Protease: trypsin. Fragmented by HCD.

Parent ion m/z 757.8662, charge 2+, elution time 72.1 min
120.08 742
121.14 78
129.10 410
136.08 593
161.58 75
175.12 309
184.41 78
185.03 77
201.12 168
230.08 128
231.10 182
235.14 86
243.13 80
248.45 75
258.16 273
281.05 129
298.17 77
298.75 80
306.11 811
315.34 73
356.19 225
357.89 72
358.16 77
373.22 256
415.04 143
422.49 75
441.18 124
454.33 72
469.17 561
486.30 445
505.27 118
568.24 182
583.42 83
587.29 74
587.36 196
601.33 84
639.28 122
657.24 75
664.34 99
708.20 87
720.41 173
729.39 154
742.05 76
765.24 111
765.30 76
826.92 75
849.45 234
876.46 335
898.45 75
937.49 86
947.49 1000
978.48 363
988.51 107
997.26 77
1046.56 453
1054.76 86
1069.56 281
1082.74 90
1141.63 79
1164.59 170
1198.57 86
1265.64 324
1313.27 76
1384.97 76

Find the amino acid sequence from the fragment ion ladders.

The 2+ precursor ion, m/z 757.8662, has neutral mass 1513.718 Da.

The y series goes from the C-terminus, and its starting value is water plus a proton (19.018):
y1 175.12: +156.10 = R
y3 373.22: +198.10 = a gap that may be P + T (this step gives no order)
y4 486.30: +113.08 = L/I
y5 601.33: +115.03 = D
y6 729.39: +128.06 = Q
y7 876.46: +147.07 = F
y8 947.49: +71.03 = A
y9 1046.56: +99.07 = V
Subtracting the last y ion from MH+: 468.17 = an unassigned stretch

b-ion series, N-terminus onward, starting at 1.007 (a proton):
b? 306.11: +305.10 = an unassigned stretch
b? 469.17: +163.06 = Y
b? 568.24: +99.07 = V
b? 639.28: +71.04 = A

From these steps alone: (305.10 Da)YVAFQDL(198.10 Da)R. Mass does not tell L from I, so L stands for either.

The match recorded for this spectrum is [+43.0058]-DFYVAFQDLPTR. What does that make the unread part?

305.10 = [+43.0058]-DF (calculated 305.101)
198.10 = PT (calculated 198.100)
Calculated mass 1513.720 Da; observed 1513.718 Da.

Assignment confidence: secure, 99%
Matched peaks: {"F immonium": 120.08, "Y immonium": 136.08, "y1": 175.12, "y2-H2O": 258.16, "b2": 306.11, "y3-NH3": 356.19, "y3": 373.22, "a3": 441.18, "b3": 469.17, "y4": 486.30, "b4": 568.24, "y5": 601.33, "b5": 639.28, "y6": 729.39, "y7": 876.46, "y8": 947.49, "y9": 1046.56}